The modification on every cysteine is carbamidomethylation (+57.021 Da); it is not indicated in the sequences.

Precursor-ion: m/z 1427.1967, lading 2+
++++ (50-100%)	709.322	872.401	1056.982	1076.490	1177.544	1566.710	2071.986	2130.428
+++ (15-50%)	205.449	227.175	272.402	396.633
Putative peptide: LLFANTDDGNLLELFTGFYDTTTGSK - 0.60; alternatively none of these - 0.40
Precursor neutral mass: 2852.379 Da
Assigned peaks: y8 at 872.401, y10 at 1076.490, y11 at 1177.544, y14 at 1566.710, b2 at 227.175

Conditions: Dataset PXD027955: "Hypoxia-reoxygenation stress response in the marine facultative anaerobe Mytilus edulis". The origin of the sample is Mytilus edulis. For digestion, trypsin was used. Tandem mass spectra were obtained on Q Exactive.